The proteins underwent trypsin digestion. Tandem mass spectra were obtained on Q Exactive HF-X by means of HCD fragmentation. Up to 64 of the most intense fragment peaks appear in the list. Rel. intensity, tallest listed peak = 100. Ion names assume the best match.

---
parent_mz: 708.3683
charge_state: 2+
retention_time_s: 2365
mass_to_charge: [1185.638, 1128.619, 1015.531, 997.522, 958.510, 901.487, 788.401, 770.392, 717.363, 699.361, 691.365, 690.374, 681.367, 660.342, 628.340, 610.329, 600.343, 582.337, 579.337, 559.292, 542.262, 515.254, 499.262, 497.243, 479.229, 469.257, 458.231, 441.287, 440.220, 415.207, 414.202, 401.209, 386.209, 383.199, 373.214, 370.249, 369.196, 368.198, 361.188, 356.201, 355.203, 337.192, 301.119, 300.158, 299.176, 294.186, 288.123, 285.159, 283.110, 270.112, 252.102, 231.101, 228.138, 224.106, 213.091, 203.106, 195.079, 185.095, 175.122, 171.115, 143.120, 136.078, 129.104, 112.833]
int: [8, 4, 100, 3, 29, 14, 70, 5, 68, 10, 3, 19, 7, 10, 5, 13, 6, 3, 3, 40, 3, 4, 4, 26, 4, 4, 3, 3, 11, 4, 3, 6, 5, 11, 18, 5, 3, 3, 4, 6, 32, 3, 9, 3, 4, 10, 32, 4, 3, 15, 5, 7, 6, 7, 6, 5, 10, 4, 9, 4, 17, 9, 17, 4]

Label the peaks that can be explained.
| m/z | ion |
|---|---|
| 143.12 | internal-GI-CO |
| 171.12 | internal-GI |
| 175.12 | y(1) |
| 203.11 | a(2) |
| 213.09 | b(2)-H2O |
| 228.14 | internal-GIG |
| 231.10 | b(2) |
| 270.11 | b(3)-H2O |
| 285.16 | internal-GIGG |
| 288.12 | b(3) |
| 299.18 | internal-GGLA |
| 300.16 | internal-TPT |
| 361.19 | y(3) |
| 373.21 | a(4) |
| 383.20 | b(4)-H2O |
| 401.21 | b(4) |
| 440.22 | b(5)-H2O |
| 458.23 | b(5) |
| 497.24 | b(6)-H2O |
| 499.26 | y(11)-H2O²⁺ |
| 515.25 | b(6) |
| 542.26 | y(5)-NH3 |
| 559.29 | y(5) |
| 600.34 | a(7) |
| 610.33 | b(7)-H2O |
| 628.34 | b(7) |
| 660.34 | y(6) |
| 681.37 | b(8)-H2O |
| 699.36 | parent-H2O²⁺ |
| 717.36 | y(7) |
| 770.39 | y(8)-H2O |
| 788.40 | y(8) |
| 901.49 | y(9) |
| 958.51 | y(10) |
| 997.52 | y(11)-H2O |
| 1015.53 | y(11) |
| 1128.62 | y(12) |
| 1185.64 | y(13) |

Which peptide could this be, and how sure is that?
ETGIGGLAGTPTGER
ID confidence: confident